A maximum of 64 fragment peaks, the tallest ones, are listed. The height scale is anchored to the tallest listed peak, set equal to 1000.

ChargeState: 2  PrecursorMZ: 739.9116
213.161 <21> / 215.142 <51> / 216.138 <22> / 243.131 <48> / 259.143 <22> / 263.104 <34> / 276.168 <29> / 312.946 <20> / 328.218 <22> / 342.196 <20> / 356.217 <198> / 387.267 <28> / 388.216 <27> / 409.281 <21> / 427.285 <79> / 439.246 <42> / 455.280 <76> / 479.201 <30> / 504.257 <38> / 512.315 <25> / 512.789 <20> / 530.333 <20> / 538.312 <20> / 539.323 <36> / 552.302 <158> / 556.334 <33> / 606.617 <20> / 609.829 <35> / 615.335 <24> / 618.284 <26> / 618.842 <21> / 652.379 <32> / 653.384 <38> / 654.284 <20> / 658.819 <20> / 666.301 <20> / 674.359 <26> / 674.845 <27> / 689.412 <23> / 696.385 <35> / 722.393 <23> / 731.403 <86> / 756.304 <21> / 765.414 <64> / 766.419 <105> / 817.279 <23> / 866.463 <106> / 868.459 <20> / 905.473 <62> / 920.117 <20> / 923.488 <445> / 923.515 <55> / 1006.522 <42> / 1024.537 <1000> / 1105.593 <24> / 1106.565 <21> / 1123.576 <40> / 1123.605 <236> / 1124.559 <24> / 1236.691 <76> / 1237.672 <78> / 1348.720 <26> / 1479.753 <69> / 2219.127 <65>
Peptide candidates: {"LELVTGTNVYITR": "99%"}
Elemental formula: C66H111N17O21
Theoretical neutral mass: 1477.8140 Da
Precursor mass error: -3.6 ppm
Intensity explained: 71%
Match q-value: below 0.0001
Measured neutral mass: 1477.809 Da
Stretches of unproven order: L1-E2, N8-V9, Y10-I11, T12-R13
Labelled peaks:
213.161 <21> none / 215.142 <51> a2 / 216.138 <22> none / 243.131 <48> b2 / 259.143 <22> y2-NH3 / 263.104 <34> none / 276.168 <29> y2 / 312.946 <20> none / 328.218 <22> a3 / 342.196 <20> none / 356.217 <198> b3 / 387.267 <28> none / 388.216 <27> none / 409.281 <21> none / 427.285 <79> none / 439.246 <42> none / 455.280 <76> b4 / 479.201 <30> none / 504.257 <38> y9-NH3++ / 512.315 <25> none / 512.789 <20> none / 530.333 <20> none / 538.312 <20> b5-H2O / 539.323 <36> none / 552.302 <158> y4 / 556.334 <33> b5 / 606.617 <20> none / 609.829 <35> none / 615.335 <24> none / 618.284 <26> none / 618.842 <21> y11++ / 652.379 <32> none / 653.384 <38> none / 654.284 <20> none / 658.819 <20> none / 666.301 <20> none / 674.359 <26> y12-H2O++ / 674.845 <27> y12-NH3++ / 689.412 <23> none / 696.385 <35> b7-H2O / 722.393 <23> none / 731.403 <86> precursor-NH3++ / 756.304 <21> none / 765.414 <64> y6 / 766.419 <105> none / 817.279 <23> none / 866.463 <106> y7 / 868.459 <20> none / 905.473 <62> y8-H2O / 920.117 <20> none / 923.488 <445> y8 / 923.515 <55> none / 1006.522 <42> y9-H2O / 1024.537 <1000> y9 / 1105.593 <24> y10-H2O / 1106.565 <21> y10-NH3 / 1123.576 <40> none / 1123.605 <236> y10 / 1124.559 <24> none / 1236.691 <76> y11 / 1237.672 <78> none / 1348.720 <26> y12-NH3 / 1479.753 <69> none / 2219.127 <65> none

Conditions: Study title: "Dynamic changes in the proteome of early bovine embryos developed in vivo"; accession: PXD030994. The material is from Bos taurus. Peptides were generated by digestion with trypsin. MS used: timsTOF Pro.